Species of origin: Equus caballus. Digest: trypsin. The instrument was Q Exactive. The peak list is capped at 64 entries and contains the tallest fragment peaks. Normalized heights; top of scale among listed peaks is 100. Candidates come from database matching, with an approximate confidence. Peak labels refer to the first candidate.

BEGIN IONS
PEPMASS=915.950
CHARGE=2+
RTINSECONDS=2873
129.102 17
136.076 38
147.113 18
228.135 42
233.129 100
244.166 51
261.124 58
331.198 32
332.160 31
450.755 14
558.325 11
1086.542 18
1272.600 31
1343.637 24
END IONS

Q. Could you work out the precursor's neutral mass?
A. With 1.00728 as the proton mass, (m/z − 1.00728) × 2 = 1829.885 Da.

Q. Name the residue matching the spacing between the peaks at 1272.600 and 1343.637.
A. Here the gap is 71.037, a match for alanine (A) with its residue mass of 71.037.

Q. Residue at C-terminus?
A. K (lysine).

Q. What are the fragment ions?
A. y1 147.113, y2 244.166, y3 331.198, y5 558.325, y10 1086.542, y12 1272.600, y13 1343.637, b2 228.135, y1-H2O 129.102, int PY-CO 233.129, int PY 261.124, int PYA 332.160, Y immonium 136.076

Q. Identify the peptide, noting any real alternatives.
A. LNPYAGEDGLQDNLSPK
Estimated probability: 99%
Could also be: none

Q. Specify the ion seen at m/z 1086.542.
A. You are looking at y10 at m/z 1086.542, which corresponds to the last 10 residues (DGLQDNLSPK), charge 1+.

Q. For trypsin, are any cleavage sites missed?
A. No missed cleavages.

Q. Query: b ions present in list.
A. b2.